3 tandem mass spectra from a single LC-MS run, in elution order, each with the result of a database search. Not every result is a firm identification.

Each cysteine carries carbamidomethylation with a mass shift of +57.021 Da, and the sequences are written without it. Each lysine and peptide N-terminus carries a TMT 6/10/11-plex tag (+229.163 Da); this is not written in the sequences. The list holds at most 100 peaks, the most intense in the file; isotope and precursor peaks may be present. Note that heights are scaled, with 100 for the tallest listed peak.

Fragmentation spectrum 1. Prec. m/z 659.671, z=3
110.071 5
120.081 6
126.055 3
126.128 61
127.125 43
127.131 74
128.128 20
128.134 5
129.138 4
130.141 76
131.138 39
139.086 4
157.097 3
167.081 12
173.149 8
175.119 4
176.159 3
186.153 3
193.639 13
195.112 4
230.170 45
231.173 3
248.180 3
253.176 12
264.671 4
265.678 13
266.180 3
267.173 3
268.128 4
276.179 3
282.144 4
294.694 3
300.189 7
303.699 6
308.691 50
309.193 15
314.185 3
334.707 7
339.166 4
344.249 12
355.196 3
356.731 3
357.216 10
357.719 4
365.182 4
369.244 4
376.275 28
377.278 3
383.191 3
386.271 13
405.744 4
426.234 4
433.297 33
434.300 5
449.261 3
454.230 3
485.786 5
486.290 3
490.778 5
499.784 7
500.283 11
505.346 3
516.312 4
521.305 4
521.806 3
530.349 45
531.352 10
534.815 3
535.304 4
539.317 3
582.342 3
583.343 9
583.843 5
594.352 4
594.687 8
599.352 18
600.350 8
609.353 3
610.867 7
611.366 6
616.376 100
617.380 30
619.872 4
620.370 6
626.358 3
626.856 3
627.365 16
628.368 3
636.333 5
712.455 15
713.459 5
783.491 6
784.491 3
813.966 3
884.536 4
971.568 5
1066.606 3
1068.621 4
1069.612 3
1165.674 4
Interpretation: RFT(ph)PPSTALS(ph)PGK - 0.99
Elemental formula: C77[13C]8H141N19[15N]2O28P2 | Backbone bonds with an ion: 5 of 12 | From protein: Runt-related transcription factor 1 (RUNX1, Q01196) | Position in protein: 12-24 | Stretches of unproven order: T3-S10
Annotation:
- y1, 376.275
- y2, 433.297
- y3, 530.349
- y3++, 265.678
- b1, 386.271
- b1++, 193.639
- b2++, 267.173
- y4-H3PO4++, 300.189
- y5-H3PO4, 712.455
- y5-H3PO4++, 356.731
- y6-H3PO4, 783.491
- y7-H3PO4, 884.536
- y8-H3PO4, 971.568
- y9-H3PO4, 1068.621
- y9-H3PO4++, 534.815
- y10-H3PO4, 1165.674
- y10-H3PO4++, 583.343
- b2-NH3, 516.312
- b3-H3PO4, 616.376
- b3-H3PO4++, 308.691
- b4-H3PO4++, 357.216
- b5-H3PO4++, 405.744
- b6-H3PO4++, 449.261
- b7-H3PO4++, 499.784
- b8-H3PO4++, 535.304
- a2, 505.346
- int PP, 195.112
- int PPS, 282.144
- int PPST, 383.191
- int PPSTA, 454.230
- imm. F, 120.081
- whole tag, 230.170
- tag reporter, 126.128
- tag reporter, 127.125
- tag reporter, 127.131
- tag reporter, 128.128
- tag reporter, 128.134
- tag reporter, 129.138
- tag reporter, 130.141
- tag reporter, 131.138
- whole tag 13C, 231.173
- y3++ 13C, 266.180
- b3-H3PO4++ 13C, 309.193
- b4-H3PO4++ 13C, 357.719
- y1 13C, 377.278
- y2 13C, 434.300
- y3 13C, 531.352
- y10-H3PO4++ 13C, 583.843
- b3-H3PO4 13C, 617.380
- y5-H3PO4 13C, 713.459
- y6-H3PO4 13C, 784.491

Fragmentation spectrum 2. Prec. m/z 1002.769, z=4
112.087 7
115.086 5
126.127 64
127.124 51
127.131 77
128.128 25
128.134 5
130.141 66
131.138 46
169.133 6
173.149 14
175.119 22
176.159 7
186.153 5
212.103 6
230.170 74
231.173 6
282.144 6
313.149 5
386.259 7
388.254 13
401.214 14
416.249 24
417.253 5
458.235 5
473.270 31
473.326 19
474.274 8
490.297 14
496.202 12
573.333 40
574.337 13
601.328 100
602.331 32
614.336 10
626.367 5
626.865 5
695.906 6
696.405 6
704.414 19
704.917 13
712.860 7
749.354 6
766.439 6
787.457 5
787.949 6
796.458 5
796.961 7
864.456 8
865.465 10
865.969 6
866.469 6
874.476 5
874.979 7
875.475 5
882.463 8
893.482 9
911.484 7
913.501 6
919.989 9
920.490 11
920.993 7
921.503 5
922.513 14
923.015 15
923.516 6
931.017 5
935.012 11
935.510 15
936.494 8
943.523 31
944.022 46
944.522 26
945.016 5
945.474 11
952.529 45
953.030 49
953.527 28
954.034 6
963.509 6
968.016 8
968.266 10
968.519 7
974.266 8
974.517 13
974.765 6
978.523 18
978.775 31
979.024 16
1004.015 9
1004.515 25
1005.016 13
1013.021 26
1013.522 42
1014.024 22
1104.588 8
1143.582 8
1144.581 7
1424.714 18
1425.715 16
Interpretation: WGQPPSPTPVPRPPDADPNTPS(ph)PKPLEGRPER - 0.55; alternatively WGQPPSPTPVPRPPDADPNT(ph)PSPKPLEGRPER - 0.35
The fragments leave the site open.
From protein: Chromodomain-helicase-DNA-binding protein 4 (CHD4, Q14839) | Position in protein: 510-541
Annotation for the leading candidate:
- y1, 175.119
- y3, 401.214
- y5, 614.336
- y10++, 704.414
- b1, 416.249
- b2, 473.270
- b3, 601.328
- b6, 882.463
- b15++, 919.989
- b17++, 1013.021
- y8-H2O, 935.510
- y8-NH3, 936.494
- y10-NH3++, 695.906
- y12-H3PO4++, 787.457
- y15-H3PO4++, 943.523
- b6-H2O, 864.456
- b15-NH3++, 911.484
- b17-NH3++, 1004.515
- a1, 388.254
- a3, 573.333
- int PPS, 282.144
- int PNT, 313.149
- int PPDAD, 496.202
- imm. R-NH3, 112.087
- whole tag, 230.170
- tag reporter, 126.127
- tag reporter, 127.124
- tag reporter, 127.131
- tag reporter, 128.128
- tag reporter, 128.134
- tag reporter, 130.141
- tag reporter, 131.138
- whole tag 13C, 231.173
- b1 13C, 417.253
- b2 13C, 474.274
- a3 13C, 574.337
- b3 13C, 602.331
- y10-NH3++ 13C, 696.405
- y10++ 13C, 704.917
- b15++ 13C, 920.490
- b15++ 13C2, 920.993
- y15-H3PO4++ 13C, 944.022
- y15-H3PO4++ 13C2, 944.522
- y15-H3PO4++ 13C3, 945.016
- b17-NH3++ 13C, 1005.016
- b17++ 13C, 1013.522
- b17++ 13C2, 1014.024

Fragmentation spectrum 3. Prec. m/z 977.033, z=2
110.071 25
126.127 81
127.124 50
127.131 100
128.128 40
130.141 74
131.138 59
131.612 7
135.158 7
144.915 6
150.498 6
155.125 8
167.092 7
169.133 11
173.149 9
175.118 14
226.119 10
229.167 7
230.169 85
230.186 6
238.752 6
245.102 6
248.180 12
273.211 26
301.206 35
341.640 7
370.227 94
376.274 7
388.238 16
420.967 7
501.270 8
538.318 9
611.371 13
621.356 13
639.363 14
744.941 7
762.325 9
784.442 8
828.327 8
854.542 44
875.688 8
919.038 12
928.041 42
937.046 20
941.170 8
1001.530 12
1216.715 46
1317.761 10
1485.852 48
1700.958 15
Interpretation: AS(ph)PATPAGHPVSGLLLR - 0.90
Elemental formula: C81[13C]4H143N23[15N]O26P | Backbone bonds with an ion: 6 of 16 | From protein: Fibrosin-1-like protein (FBRSL1, Q9HCM7) | Position in protein: 789-805 | Stretches of unproven order: P3-A4, P6-H9, P10-L16
Annotation:
- y1, 175.118
- y8, 854.542
- y12, 1216.715
- y13, 1317.761
- y15, 1485.852
- b1, 301.206
- b2-H3PO4, 370.227
- b4-H3PO4, 538.318
- b5-H3PO4, 639.363
- b9-H3PO4, 1001.530
- b9-H3PO4++, 501.270
- b15-H3PO4++, 784.442
- a1, 273.211
- prec-H3PO4++, 928.041
- int PAG, 226.119
- imm. H, 110.071
- whole tag, 230.169
- tag reporter, 126.127
- tag reporter, 127.124
- tag reporter, 127.131
- tag reporter, 128.128
- tag reporter, 130.141
- tag reporter, 131.138

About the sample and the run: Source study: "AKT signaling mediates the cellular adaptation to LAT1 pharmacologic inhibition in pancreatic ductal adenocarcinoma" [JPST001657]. The specimen is from Homo sapiens. The proteins were cleaved with trypsin. The measurements were made on Q Exactive.